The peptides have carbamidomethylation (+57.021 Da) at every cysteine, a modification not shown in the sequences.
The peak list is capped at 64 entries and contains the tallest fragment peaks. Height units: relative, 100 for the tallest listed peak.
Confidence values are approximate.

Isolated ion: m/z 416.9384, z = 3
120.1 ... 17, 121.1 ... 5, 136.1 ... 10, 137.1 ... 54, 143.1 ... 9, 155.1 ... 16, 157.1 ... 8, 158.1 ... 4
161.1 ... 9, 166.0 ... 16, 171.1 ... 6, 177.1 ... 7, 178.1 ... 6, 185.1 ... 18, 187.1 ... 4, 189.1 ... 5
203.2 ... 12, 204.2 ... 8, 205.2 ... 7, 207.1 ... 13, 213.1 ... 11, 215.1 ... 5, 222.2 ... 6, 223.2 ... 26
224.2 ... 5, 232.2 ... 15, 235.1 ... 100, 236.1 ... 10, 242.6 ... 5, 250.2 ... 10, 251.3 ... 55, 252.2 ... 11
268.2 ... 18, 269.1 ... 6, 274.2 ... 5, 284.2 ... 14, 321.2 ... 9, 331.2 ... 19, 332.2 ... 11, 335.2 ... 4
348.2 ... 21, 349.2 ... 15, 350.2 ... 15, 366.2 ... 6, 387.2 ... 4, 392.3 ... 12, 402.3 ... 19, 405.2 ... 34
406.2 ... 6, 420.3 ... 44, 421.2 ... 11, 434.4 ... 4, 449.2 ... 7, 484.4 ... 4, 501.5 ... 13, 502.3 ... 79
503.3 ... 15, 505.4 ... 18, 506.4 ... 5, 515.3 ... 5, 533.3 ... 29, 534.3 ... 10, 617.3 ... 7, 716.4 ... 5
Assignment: K(+8.01)LVAIVDPHIK(+8.01) (high, 99%)
PTMs: a heavy SILAC label on K1 and a heavy SILAC label on K11; Formula: C46[13C]12H101N11[15N]4O14; Theoretical neutral mass: 1247.7936 Da; Intensity explained: 45%
Fragment ions: 155.1 -> y1, 268.2 -> y2, 405.2 -> y3, 203.2 -> y3++, 502.3 -> y4, 617.3 -> y5, 716.4 -> y6, 250.2 -> b2, 420.3 -> b4, 533.3 -> b5, 137.1 -> y1-H2O, 387.2 -> y3-H2O, 484.4 -> y4-H2O, 232.2 -> b2-H2O, 331.2 -> b3-H2O, 402.3 -> b4-H2O, 515.3 -> b5-H2O, 222.2 -> a2, 321.2 -> a3, 392.3 -> a4, 421.2 -> b4 13C, 503.3 -> y4 13C, 534.3 -> b5 13C

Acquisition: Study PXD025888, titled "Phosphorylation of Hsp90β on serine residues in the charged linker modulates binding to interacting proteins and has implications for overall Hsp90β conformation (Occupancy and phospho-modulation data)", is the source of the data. The sample under study is from Homo sapiens. The spectra were recorded on Orbitrap Fusion. The fragment scans are low resolution (about ±0.5 m/z).